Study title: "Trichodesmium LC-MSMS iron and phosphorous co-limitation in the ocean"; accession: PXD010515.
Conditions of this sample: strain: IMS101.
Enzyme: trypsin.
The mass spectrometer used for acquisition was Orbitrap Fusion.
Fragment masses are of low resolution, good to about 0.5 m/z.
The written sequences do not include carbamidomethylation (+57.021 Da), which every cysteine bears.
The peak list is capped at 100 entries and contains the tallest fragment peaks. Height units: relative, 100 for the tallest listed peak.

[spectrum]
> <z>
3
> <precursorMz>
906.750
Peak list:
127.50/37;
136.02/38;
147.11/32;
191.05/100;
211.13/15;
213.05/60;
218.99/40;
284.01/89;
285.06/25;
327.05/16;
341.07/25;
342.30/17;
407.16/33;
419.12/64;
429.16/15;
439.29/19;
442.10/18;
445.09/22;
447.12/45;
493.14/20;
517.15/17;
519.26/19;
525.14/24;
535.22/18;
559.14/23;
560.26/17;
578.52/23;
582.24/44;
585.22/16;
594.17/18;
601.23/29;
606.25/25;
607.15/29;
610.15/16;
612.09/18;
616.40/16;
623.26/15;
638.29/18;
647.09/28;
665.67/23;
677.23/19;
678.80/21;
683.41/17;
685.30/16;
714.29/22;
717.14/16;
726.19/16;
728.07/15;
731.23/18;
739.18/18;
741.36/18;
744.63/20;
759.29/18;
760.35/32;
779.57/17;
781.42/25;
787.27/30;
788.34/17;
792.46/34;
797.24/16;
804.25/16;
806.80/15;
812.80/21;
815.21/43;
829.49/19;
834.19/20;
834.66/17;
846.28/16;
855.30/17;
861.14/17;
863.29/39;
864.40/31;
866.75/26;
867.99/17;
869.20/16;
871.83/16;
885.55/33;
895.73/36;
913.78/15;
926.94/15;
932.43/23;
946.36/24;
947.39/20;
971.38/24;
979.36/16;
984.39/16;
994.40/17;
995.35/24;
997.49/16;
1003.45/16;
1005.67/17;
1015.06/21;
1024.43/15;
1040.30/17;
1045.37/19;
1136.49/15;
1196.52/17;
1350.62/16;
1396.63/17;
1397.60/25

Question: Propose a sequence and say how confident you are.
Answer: M[+15.9949]APDAYYTTDIGQHQM[+15.9949]WAAQFLK (prob. 0.98)

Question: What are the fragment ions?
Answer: 136.02 is immonium Y, 147.11 is y1, 191.05 is a2, 218.99 is b2, 407.16 is y3, 535.22 is y4, 606.25 is y5, 638.29 is y10^2, 677.23 is y6, 731.23 is y12^2, 787.27 is y13^2, 855.30 is b15^2, 863.29 is y7, 895.73 is y15^2, 946.36 is y16^2

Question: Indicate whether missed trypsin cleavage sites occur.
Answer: Count: 0.

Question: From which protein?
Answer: Acetolactate synthase (Tery_2843, Q110Q7), residues 395 to 417.

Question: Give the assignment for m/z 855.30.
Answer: The annotation at m/z 855.30 is b15^2, which stands for the first 15 residues (MAPDAYYTTDIGQHQ), charge 2+.